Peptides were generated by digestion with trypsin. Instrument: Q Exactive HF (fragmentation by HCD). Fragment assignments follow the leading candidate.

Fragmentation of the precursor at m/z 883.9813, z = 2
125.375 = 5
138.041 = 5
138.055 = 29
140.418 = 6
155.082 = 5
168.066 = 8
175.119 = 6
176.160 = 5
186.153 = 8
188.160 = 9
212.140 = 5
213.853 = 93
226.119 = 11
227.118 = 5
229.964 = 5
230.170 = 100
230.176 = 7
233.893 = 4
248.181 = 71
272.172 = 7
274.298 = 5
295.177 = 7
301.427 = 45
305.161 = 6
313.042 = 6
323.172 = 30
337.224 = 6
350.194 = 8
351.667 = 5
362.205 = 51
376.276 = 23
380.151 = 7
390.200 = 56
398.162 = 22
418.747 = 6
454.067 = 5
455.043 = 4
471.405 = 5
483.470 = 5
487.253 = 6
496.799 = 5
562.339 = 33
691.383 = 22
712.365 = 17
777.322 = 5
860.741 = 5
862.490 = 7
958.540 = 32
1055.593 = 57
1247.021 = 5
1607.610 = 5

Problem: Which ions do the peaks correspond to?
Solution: [(230.17, "cleaved tag"), (1055.59, "y8+"), (390.20, "b1+"), (362.21, "a1+"), (562.34, "y3+"), (958.54, "y7+"), (323.17, "int PPQ"), (376.28, "y1+"), (691.38, "y4+"), (712.37, "b4+"), (487.25, "b2+")]

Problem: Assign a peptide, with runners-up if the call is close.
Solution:
1) [+229.1629]-C[+57.0215]PPQPPGIEGEK[+229.1629] 99%

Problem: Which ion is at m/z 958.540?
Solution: The ion y7+ gives the peak at m/z 958.540; it corresponds to the last 7 residues (PGIEGEK), charge 1+.

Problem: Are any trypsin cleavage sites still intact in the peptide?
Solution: Count: 0.

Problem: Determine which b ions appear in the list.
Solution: b1, b2 and b4.

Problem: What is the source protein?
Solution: Microtubule-associated serine/threonine-protein kinase 4 (Mast4, Q811L6), residues 2080 to 2091.